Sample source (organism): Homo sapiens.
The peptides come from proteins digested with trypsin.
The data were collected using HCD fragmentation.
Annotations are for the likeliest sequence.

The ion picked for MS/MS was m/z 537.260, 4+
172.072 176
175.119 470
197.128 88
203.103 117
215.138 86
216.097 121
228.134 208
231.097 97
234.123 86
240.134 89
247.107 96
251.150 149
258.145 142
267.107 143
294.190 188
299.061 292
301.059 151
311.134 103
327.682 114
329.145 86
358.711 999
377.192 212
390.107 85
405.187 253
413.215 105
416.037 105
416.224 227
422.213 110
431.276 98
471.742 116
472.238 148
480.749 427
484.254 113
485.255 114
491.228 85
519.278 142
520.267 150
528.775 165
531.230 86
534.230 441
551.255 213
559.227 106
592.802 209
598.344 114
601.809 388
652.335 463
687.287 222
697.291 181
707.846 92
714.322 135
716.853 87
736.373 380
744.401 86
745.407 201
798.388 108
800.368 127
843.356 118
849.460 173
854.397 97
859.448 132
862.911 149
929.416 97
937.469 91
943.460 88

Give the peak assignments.
b1 at 172.072, y1 at 175.119, internal ET-CO at 203.103, internal ET at 231.097, internal LH at 251.150, internal HE at 267.107, y4²⁺ at 294.190, y5²⁺ at 358.711, b3-NH3 at 405.187, y6²⁺ at 416.224, b3 at 422.213, y3 at 431.276, y7-H2O²⁺ at 471.742, y7-NH3²⁺ at 472.238, y7²⁺ at 480.749, y8-NH3²⁺ at 528.775, b4-NH3 at 534.230, b4 at 551.255, y9-H2O²⁺ at 592.802, y9²⁺ at 601.809, y10²⁺ at 652.335, b5-NH3 at 697.291, y11-H2O²⁺ at 707.846, b5 at 714.322, y11²⁺ at 716.853, y12²⁺ at 798.388, b6 at 843.356, y13-NH3²⁺ at 854.397, y13²⁺ at 862.911, y7-NH3 at 943.460

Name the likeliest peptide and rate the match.
(carb)-QLHEYETELEDERKQR, probability 99%